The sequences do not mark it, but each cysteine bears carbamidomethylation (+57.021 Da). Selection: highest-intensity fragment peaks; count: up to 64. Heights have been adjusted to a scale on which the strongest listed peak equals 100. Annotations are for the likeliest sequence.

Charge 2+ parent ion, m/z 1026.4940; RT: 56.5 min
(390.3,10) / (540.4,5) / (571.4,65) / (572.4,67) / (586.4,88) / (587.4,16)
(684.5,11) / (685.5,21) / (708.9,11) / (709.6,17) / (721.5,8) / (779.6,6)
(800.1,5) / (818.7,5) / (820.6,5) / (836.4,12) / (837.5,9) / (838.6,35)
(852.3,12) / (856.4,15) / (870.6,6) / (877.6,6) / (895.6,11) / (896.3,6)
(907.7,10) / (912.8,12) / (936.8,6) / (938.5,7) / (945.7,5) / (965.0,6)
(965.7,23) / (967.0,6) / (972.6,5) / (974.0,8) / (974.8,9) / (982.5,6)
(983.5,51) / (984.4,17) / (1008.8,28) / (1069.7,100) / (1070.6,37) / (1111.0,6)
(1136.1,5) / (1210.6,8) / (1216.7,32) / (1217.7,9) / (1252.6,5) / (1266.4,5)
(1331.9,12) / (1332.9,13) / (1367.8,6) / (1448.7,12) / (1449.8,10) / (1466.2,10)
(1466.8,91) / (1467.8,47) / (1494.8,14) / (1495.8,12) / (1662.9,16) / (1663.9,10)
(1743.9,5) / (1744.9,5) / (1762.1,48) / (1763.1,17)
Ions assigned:
390.3	y4
586.4	y6 +PV
685.5	y7 +V
972.6	y10 +GDD
1069.7	y11 +P
1216.7	y12 +F
1331.9	y13 +D
1494.8	y14 +Y
912.8	y17++ +LSE
721.5	b6
836.4	b7 +D
983.5	b8 +F
1252.6	b11 +PGD
1367.8	b12 +D
1466.8	b13 +V
1662.9	b15 +PV
1762.1	b16 +V
945.7	b17++ +K
974.0	b18++ +G
540.4	b5-H2O
1448.7	b13-H2O
1743.9	b16-H2O
587.4	y6 isotope
984.4	b8 isotope
1070.6	y11 isotope
1217.7	y12 isotope
1449.8	b13-H2O isotope
1467.8	b13 isotope
1495.8	y14 isotope
1663.9	b15 isotope
1763.1	b16 isotope
Rank 1: DLLSEYDFPGDDVPVVKGS (99%)
Precursor error: -0.0 ppm
Explained intensity: 63%
Bond coverage: 13 of 18
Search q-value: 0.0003
Species: Bacillus subtilis
Precursor neutral mass: 2050.973 Da

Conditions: Biological source: Bacillus subtilis subsp. subtilis str. 168. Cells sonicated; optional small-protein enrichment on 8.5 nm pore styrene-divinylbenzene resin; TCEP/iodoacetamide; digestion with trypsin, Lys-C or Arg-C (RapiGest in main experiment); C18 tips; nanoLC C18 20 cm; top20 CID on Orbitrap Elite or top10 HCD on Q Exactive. Digestion: trypsin. Ion dissociation was performed by CID. Fragment m/z values are accurate only to about 0.5.